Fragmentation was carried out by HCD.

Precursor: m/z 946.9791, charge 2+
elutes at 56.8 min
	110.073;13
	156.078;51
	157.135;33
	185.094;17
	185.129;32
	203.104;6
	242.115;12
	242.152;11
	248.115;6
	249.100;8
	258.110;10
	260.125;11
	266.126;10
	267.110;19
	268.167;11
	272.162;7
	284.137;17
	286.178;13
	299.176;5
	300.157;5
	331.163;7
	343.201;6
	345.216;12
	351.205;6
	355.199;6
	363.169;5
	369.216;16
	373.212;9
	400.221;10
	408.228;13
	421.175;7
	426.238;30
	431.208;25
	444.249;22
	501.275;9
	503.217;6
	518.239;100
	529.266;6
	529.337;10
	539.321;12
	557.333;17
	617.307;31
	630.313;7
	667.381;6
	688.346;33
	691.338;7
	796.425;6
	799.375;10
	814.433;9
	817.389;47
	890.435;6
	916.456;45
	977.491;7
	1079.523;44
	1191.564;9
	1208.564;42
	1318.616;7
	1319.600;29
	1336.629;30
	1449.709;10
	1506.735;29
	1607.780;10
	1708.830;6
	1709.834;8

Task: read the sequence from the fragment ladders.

With m/z 946.9791 and charge 2+, the precursor has a neutral mass of 1891.944 Da.

y fragments, read from the C-terminus, starting with one water and one proton (19.018):
y1 156.078: +137.060 = H
y2 284.137: +128.059 = Q
y3 431.208: +147.071 = F
y4 518.239: +87.031 = S
y5 617.307: +99.068 = V
y6 688.346: +71.039 = A
y7 817.389: +129.043 = E
y8 916.456: +99.067 = V
y9 1079.523: +163.067 = Y
y10 1208.564: +129.041 = E
y11 1336.629: +128.065 = Q
y12 1449.709: +113.080 = L/I
y13 1506.735: +57.026 = G
y14 1607.780: +101.045 = T
y15 1708.830: +101.050 = T
Interval from the last y ion to the full peptide (MH+): 184.12 = perhaps A + L/I (order unknown)

Reading from the N-terminal end, the b series starts at a proton (1.007):
b2 185.129: +184.122 = perhaps A + L/I (order unknown)
b3 286.178: +101.049 = T
b5 444.249: +158.071 = perhaps A + S, or G + T (order unknown)
b6 557.333: +113.084 = L/I
b8 814.433: +257.100 = perhaps A + W, or C(+57.02) + P, or E + Q (order unknown)
b9 977.491: +163.058 = Y

From these steps alone: [gap 184.122]TTGLQEYVEAVSFQH. Mass does not tell L from I, so L stands for either.

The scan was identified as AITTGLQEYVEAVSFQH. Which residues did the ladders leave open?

184.122: AI, 184.121 by calculation
Calculated mass 1891.932 Da; observed 1891.944 Da.

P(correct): 99%
Peak labels: 518.239 = y4; 156.078 = y1; 817.389 = y7; 916.456 = y8; 1079.523 = y9; 1208.564 = y10; 157.135 = a2; 688.346 = y6; 185.129 = b2; 617.307 = y5; 426.238 = b5-H2O; 1336.629 = y11; 1319.600 = y11-NH3; 1506.735 = y13; 431.208 = y3; 444.249 = b5; 267.110 = y2-NH3; 557.333 = b6; 185.094 = TT-H2O internal; 284.137 = y2; 369.216 = b4-H2O; 286.178 = b3; 110.073 = imm(H); 539.321 = b6-H2O; 242.115 = TTG-H2O internal; 242.152 = LQ internal; 268.167 = b3-H2O; 260.125 = TTG internal; 258.110 = QE internal; 529.337 = a6; 799.375 = y7-H2O; 400.221 = TGLQ internal; 266.126 = y2-H2O; 1449.709 = y12; 1607.780 = y14; 814.433 = b8; 373.212 = ITTG internal; 1709.834 = y15 13C; 977.491 = b9; 272.162 = TGL internal; 421.175 = QEY internal; 1318.616 = y11-H2O; 796.425 = b8-H2O; 1708.830 = y15; 203.104 = TT internal; 667.381 = b7-H2O; 299.176 = GLQ internal; 300.157 = VEA internal; 363.169 = SFQ internal